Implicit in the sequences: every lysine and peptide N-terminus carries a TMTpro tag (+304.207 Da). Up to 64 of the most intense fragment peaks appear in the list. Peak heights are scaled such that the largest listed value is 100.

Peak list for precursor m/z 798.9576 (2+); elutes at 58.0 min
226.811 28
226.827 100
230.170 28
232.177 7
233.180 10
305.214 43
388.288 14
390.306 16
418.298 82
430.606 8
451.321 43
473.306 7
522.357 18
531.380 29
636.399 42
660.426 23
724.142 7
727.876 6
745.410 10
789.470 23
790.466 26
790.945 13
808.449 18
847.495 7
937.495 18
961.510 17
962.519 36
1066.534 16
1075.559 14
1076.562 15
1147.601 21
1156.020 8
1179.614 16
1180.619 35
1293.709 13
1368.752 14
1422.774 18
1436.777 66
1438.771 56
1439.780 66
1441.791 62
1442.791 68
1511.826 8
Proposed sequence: LLEEGDNAK
Confidence: 50%
Alternative assignments: LIEEGDNAK, probability 50%
Mass alone cannot separate the I and L versions.
Neutral mass: 1595.901 Da
Peaks accounted for under the best match:
mz,ion
305.214,whole tag
390.306,a1
418.298,b1
451.321,y1
522.357,y2
531.380,b2
636.399,y3
660.426,b3
789.470,b4
808.449,y5
937.495,y6
961.510,b6
1066.534,y7
1075.559,b7
1076.562,b7 13C
1179.614,y8

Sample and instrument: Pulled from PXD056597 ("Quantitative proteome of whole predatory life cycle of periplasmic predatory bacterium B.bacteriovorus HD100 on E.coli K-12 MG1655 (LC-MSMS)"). Source species: Bdellovibrio bacteriovorus HD100. Sample conditions: strain: HD100 and K-12 MG1655; material: cell pellet; genotype: wild type; medium: Ca/HEPES buffer. Protease for the digest: trypsin. The mass spectrometer was Orbitrap Fusion Lumos.